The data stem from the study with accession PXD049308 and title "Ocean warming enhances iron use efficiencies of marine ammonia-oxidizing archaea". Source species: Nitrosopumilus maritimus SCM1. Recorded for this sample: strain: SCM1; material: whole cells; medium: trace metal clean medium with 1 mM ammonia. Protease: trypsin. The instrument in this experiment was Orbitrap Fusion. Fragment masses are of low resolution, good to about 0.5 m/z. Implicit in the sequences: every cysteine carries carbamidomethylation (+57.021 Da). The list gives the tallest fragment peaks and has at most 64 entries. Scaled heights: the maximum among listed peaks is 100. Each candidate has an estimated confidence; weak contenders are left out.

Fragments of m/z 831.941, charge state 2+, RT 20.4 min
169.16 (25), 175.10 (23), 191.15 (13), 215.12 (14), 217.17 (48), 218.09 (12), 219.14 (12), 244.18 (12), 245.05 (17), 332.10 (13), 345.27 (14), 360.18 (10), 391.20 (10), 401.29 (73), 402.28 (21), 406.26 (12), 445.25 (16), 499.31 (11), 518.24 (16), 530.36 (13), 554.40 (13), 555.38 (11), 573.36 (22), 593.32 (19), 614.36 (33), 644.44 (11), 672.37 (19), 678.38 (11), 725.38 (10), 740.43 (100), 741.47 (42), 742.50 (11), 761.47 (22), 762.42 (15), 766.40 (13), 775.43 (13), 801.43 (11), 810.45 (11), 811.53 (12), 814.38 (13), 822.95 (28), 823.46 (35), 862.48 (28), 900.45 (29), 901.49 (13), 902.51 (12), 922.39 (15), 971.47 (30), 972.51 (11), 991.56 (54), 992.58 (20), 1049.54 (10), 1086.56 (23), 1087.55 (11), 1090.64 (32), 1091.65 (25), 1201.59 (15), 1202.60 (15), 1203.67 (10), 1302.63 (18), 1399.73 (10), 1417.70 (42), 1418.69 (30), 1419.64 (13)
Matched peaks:
- 175.10: y(1) +R
- 614.36: y(6)
- 761.47: y(7) +F
- 862.48: y(8) +T
- 991.56: y(9) +E
- 1090.64: y(10) +V
- 775.43: y(14)++
- 215.12: b(2) +IT
- 445.25: b(4) +DD
- 573.36: b(5) +K
- 672.37: b(6) +V
- 801.43: b(7) +E
- 401.29: b(7)++
- 1049.54: b(9) +TF
- 499.31: y(5)-H2O
- 644.44: a(6)
- 822.95: prec-H2O++
- 992.58: y(9) iso1
- 1091.65: y(10) iso1
Sequence: ITDDKVETFPIAGTR, probability 99%
Mods: none; Elemental formula: C73H119N19O25; Calculated mass: 1661.8625 Da; Matched intensity: 35%; Bonds covered: 9 of 14; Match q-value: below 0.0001; Species: Nitrosopumilus maritimus; Measured neutral mass: 1661.867 Da